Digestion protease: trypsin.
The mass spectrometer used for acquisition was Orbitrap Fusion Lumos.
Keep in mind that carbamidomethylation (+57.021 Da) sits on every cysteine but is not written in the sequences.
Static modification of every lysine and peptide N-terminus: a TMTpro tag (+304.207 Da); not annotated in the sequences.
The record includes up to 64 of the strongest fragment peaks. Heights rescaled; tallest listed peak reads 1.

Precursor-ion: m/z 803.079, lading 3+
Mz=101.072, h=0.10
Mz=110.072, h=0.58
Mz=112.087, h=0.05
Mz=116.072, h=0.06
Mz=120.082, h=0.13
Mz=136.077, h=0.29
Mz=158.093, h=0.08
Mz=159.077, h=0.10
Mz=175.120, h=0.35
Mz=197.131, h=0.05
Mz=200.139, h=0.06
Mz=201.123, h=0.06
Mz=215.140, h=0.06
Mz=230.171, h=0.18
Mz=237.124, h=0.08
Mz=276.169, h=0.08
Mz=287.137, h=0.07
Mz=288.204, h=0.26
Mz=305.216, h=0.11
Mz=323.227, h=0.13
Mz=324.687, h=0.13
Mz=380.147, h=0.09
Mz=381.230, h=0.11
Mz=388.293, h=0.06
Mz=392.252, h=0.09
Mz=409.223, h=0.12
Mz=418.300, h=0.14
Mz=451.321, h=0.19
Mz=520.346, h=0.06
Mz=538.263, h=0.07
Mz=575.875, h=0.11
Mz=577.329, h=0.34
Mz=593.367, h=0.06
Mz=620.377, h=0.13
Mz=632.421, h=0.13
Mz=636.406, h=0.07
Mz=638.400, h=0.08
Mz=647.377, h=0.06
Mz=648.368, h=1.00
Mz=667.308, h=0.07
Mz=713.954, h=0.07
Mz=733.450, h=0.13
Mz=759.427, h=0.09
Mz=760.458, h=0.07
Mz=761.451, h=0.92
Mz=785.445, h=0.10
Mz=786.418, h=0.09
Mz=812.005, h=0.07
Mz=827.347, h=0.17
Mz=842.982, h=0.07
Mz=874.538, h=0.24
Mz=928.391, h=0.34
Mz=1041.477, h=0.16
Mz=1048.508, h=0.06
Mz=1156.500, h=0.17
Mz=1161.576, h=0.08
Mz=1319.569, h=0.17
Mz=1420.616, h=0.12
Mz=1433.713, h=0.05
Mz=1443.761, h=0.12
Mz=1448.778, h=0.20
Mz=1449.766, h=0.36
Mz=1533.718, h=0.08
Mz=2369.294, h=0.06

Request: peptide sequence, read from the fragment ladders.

Taking the precursor at m/z 803.079 with its charge of 3+, we get a neutral mass of 2406.215 Da.

y-ion series, C-terminus onward, starting at 19.018 (water plus a proton):
y1 175.120: +156.102 = R
y3 409.223: +234.103 = a gap that fits A + Y, or F + S, or H + P (order open)
y4 538.263: +129.040 = E
y5 667.308: +129.045 = E
y6 827.347: +160.039 = C(+57.02)
y7 928.391: +101.044 = T
y8 1041.477: +113.086 = L/I
y9 1156.500: +115.023 = D
y10 1319.569: +163.069 = Y
y11 1420.616: +101.047 = T
y12 1533.718: +113.102 = L/I
Spacing between the final y ion and MH+: 873.50 = an open gap

Reading from the N-terminal end, the b series starts at a proton (1.007):
b1 392.252: +391.245 = S with the terminal +304.21
b3 577.329: +185.077 = a gap that fits A + N, or G + Q (order open)
b4 648.368: +71.039 = A
b5 761.451: +113.083 = L/I
b6 874.538: +113.087 = L/I

What the steps support is S[gap 185.077]ALLLTYDLTCEE[gap 234.103]R; they leave the rest open. Any L could be I.

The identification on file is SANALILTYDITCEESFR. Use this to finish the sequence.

185.077: AN, 185.080 by calculation
234.103: SF, 234.100 by calculation
The whole peptide comes to 2406.206 Da, against 2406.215 measured.

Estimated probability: 99%
Fragment annotation: immonium R-NH3 (112.087) | immonium F (120.082) | immonium Y (136.077) | y1-NH3 (158.093) | y1 (175.120) | internal LT-H2O (197.131) | internal LT (215.140) | tag ion (305.216) | internal TYD (380.147) | b1 (392.252) | y3 (409.223) | y4 (538.263) | b3 (577.329) | a4 (620.377) | b4 (648.368) | y5 (667.308) | b5 (761.451) | y6 (827.347) | b6 (874.538) | y7 (928.391) | y8 (1041.477) | y9 (1156.500) | y10 (1319.569) | y11 (1420.616) | y12 (1533.718)